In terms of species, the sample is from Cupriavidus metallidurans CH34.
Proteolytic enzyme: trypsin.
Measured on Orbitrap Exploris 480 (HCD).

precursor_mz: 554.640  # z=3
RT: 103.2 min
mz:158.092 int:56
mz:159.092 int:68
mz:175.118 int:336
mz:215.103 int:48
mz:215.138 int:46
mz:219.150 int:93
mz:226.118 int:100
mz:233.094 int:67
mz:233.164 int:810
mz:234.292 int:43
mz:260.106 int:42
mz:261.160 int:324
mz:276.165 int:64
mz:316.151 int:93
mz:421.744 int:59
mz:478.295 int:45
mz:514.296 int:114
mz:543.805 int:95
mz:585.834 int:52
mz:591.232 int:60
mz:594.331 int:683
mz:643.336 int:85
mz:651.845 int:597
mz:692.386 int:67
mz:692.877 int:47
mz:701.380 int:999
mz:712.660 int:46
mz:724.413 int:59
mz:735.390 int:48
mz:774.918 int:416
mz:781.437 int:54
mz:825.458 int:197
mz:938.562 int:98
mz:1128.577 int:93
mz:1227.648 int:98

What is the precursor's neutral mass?
1660.898 Da, the result of (m/z minus 1.00728) times 3.

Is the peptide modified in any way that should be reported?
No, there is none to report.

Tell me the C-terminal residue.
R, arginine.

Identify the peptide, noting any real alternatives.
LFVDTMLTARPLER
Estimated confidence: very high, 99%
Also possible: -

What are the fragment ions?
y1-NH3+ at 158.092, y1+ at 175.118, internal VD at 215.103, internal LT at 215.138, internal TM at 233.094, a2+ at 233.164, b2+ at 261.160, internal VDT at 316.151, y7++ at 421.744, y8++ at 478.295, y4+ at 514.296, y9++ at 543.805, y10++ at 594.331, y11-NH3++ at 643.336, y11++ at 651.845, y12-H2O++ at 692.386, y12-NH3++ at 692.877, y12++ at 701.380, y6-NH3+ at 724.413, b13-H2O++ at 735.390, y13++ at 774.918, y7-NH3+ at 825.458, b11-H2O+ at 1227.648

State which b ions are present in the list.
b2.